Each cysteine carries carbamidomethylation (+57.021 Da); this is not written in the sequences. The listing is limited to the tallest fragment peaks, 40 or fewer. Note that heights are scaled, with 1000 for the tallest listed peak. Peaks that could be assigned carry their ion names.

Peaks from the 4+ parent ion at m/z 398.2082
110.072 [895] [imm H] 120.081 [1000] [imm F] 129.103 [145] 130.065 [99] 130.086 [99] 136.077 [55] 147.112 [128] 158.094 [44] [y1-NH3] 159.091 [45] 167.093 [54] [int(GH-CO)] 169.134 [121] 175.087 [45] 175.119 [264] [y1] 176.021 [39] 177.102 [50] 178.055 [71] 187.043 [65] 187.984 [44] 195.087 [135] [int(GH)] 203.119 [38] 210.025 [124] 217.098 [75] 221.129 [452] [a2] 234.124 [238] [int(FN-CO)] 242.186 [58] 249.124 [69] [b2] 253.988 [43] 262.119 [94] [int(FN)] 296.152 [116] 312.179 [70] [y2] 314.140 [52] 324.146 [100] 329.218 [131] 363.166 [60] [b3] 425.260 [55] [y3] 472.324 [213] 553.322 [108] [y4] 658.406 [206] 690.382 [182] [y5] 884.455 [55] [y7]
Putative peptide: TFNFPVGHHQLHR
Confidence in the match: high, 99%
Also possible: nothing close
Precursor mass error: +1.6 ppm
Cleavages seen: 8 of 12
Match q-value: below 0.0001
Protein's organism: Leishmania tarentolae
Observed mass: 1588.804 Da
Order not shown by the fragments: T1-F2, F4-V6, G7-H8

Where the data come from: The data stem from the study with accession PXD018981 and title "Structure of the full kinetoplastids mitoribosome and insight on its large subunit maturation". Species in the dataset: Leishmania tarentolae and Trypanosoma cruzi cruzi. The peptides come from proteins digested with trypsin. For these measurements the instrument was Q Exactive and fragmentation was done by HCD.